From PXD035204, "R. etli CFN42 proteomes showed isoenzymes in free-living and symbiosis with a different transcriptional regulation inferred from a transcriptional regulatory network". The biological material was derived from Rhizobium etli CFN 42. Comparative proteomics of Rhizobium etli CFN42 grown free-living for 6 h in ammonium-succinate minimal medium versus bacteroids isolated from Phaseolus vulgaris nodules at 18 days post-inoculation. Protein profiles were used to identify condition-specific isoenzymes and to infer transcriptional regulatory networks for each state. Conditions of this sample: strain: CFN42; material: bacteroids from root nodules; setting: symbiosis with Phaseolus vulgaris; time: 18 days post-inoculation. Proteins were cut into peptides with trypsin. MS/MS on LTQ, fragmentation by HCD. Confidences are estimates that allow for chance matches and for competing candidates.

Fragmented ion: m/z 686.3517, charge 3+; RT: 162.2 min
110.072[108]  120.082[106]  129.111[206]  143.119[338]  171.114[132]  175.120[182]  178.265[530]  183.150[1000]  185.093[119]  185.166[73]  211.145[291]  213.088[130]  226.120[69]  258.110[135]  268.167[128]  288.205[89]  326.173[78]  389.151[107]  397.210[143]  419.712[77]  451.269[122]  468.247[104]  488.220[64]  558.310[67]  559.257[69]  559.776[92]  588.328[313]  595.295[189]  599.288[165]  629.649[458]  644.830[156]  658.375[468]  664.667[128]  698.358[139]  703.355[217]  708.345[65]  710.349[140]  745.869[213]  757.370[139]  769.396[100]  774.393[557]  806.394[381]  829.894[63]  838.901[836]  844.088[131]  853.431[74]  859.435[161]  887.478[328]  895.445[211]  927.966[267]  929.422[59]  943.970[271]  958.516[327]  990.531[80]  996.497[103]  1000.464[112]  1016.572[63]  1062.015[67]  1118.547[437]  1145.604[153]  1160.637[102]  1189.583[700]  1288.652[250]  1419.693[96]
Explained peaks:
ion	m/z
y(1)	175.120
y(2)	288.205
y(3)	451.269
y(4)	588.328
y(5)	703.355
y(6)	774.393
y(7)	887.478
y(8)	958.516
y(9)	1118.547
y(9)++	559.776
y(10)	1189.583
y(10)++	595.295
y(11)	1288.652
y(11)++	644.830
y(12)	1419.693
y(12)++	710.349
y(13)++	745.869
y(15)++	838.901
y(16)++	895.445
y(17)++	943.970
y(17)+++	629.649
b(2)	171.114
b(3)	268.167
b(8)	769.396
y(6)-NH3	757.370
y(15)-H2O++	829.894
a(2)	143.119
PI-CO internal	183.150
PI internal	211.145
GEA internal	258.110
GEAM internal	389.151
PIGE internal	397.210
PIGEA internal	468.247
PIGEAM internal	599.288
imm. H	110.072
Candidate peptides:
#1 AVPIGEAMVAC(cam)AIADHYLR (0.99)
Modified residues: carbamidomethylation on C11
Error: +4.8 ppm
Intensity explained: 69%
Bonds covered: 16 of 18
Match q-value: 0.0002
Source protein: Chorismate synthase (aroC, Q2KBP0)
Taxon: Rhizobium etli
Observed mass: 2056.033 Da
Order not shown by the fragments: A1-V2, G5-E6